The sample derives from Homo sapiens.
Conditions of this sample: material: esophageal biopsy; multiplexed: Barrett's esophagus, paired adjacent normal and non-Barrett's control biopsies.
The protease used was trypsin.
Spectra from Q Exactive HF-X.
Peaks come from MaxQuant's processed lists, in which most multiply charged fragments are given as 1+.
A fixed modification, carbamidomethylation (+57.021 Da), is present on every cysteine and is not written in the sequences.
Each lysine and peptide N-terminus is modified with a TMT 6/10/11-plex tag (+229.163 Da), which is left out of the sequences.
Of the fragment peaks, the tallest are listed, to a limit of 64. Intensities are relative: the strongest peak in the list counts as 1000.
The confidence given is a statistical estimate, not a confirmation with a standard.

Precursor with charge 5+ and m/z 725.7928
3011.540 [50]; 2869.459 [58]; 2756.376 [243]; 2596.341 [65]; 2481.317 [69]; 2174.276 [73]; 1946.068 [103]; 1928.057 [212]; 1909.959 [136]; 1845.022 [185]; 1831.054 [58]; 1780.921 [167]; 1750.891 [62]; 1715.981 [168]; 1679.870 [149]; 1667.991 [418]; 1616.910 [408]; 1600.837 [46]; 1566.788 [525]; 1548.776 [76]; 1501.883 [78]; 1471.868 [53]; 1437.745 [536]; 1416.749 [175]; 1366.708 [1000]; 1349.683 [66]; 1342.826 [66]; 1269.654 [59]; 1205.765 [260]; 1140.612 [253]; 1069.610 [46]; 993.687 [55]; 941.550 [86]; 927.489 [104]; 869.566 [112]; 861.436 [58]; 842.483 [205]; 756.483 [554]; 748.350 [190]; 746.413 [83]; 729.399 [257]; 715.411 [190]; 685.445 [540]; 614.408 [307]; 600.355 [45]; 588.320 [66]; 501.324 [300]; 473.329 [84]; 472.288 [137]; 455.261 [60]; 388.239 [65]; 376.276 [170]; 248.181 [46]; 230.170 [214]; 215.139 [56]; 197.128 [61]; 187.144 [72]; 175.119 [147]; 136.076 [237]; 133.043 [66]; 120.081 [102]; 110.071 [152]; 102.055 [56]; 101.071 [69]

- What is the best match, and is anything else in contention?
  SALIAALCDKDVETLEAPEGRPDSGVPSLR
Certainty: confident, 99%

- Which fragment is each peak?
  175.119	y1
472.288	y4
715.411	y7
927.489	y9
1140.612	y11
1269.654	y12
1366.708	y13
1437.745	y14
1566.788	y15
1679.870	y16
1780.921	y17
1909.959	y18
2481.317	y21
2596.341	y22
2756.376	y23
2869.459	y24
3011.540	y26
388.239	b2
501.324	b3
614.408	b4
685.445	b5
756.483	b6
869.566	b7
1501.883	b10
1616.910	b11
1715.981	b12
1845.022	b13
1946.068	b14
455.261	y4-NH3
1349.683	y13-NH3
1548.776	y15-H2O
1928.057	b14-H2O
473.329	a3
187.144	internal TL-CO
197.128	internal VP
215.139	internal TL
588.320	internal DKD
748.350	internal CDKD
102.055	Imm-E
133.043	Imm-C(cam)
230.170	intact tag

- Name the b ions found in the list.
  b2, b3, b4, b5, b6, b7, b10, b11, b12, b13 and b14.